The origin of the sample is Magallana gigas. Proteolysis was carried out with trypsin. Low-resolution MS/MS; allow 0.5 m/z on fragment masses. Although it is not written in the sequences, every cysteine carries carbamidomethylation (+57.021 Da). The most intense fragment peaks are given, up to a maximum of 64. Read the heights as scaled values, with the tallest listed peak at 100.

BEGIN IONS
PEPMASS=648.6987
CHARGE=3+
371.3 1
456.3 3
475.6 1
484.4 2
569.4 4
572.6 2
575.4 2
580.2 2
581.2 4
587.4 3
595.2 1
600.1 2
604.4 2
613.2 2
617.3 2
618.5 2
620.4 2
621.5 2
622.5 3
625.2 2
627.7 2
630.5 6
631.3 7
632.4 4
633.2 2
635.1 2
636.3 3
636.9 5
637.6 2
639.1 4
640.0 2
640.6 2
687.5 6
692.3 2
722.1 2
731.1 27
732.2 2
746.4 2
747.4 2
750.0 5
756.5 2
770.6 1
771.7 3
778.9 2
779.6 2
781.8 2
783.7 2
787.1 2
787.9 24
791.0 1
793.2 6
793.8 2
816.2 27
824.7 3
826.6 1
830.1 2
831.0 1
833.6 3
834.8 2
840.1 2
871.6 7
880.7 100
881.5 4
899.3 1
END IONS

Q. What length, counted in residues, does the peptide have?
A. It contains 18 residues.

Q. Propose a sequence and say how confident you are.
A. AIEGISTLTNITHLYIGK
Probability: 99%
Lower-ranked matches: -

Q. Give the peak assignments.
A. 484.4 is b5, 636.9 is y11++, 687.5 is y12++, 731.1 is y13++, 787.9 is y14++, 816.2 is y15++, 880.7 is y16++

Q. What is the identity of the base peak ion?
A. At m/z 880.7 the ion is y16++, which denotes the last 16 residues (EGISTLTNITHLYIGK), charge 2+.

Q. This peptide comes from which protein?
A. U2A'/phosphoprotein 32 family A C-terminal domain-containing protein (A0A8W8K948), residues 168 to 185 (shared; other genes: 4).

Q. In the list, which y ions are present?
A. y11, y12, y13, y14, y15 and y16.

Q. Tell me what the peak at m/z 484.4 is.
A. The signal at m/z 484.4 corresponds to b5, namely the first 5 residues (AIEGI), charge 1+.